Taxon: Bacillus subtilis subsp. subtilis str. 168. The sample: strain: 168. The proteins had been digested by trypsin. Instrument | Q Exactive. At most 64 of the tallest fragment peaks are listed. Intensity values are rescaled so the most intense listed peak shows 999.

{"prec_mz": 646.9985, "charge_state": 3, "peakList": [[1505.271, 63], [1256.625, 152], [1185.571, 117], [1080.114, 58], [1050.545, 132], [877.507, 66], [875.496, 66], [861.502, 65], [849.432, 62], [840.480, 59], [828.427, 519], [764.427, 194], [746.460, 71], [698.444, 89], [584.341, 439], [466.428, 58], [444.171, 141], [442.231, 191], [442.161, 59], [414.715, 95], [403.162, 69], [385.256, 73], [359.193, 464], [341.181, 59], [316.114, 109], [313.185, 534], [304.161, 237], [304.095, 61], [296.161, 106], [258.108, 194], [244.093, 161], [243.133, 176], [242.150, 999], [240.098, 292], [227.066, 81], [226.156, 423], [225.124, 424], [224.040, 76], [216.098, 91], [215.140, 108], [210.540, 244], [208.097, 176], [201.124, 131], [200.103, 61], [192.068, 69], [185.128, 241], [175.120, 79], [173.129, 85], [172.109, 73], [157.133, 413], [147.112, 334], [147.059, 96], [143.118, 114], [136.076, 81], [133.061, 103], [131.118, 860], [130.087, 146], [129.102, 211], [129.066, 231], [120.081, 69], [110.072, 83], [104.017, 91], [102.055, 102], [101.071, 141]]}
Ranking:
#1 LQALEQAEDLPM[Oxidation]PKPDK - 0.99
Modified residues: oxidation on M12; Elemental formula: C84H139N21O29S; Calculated monoisotopic mass: 1937.9768 Da; Mass error: -1.6 ppm; Bonds covered: 8 of 16; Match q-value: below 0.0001; From protein: Iron-sulfur cluster assembly protein SufD (sufD, O32165); Location: 32-48; Protein's organism: Bacillus subtilis; Precursor neutral mass: 1937.974 Da; Residues the ladder does not order: L1-Q2, L4-Q6, E8-L10, P11-M12, P13-K14, P15-D16
Ions assigned: 101.071 (imm. Q), 102.055 (imm. E), 129.102 (y1-H2O), 130.087 (y1-NH3), 147.112 (y1), 225.124 (b2-NH3), 242.150 (b2), 296.161 (b3-NH3), 313.185 (b3), 316.114 (internal AED), 341.181 (y3-H2O), 359.193 (y3), 414.715 (y7²⁺), 442.231 (internal QALE), 444.171 (internal QAED), 584.341 (y5), 764.427 (y7-CH4SO), 828.427 (y7), 849.432 (y15²⁺), 877.507 (y8-CH4SO), 1185.571 (y10), 1256.625 (y11)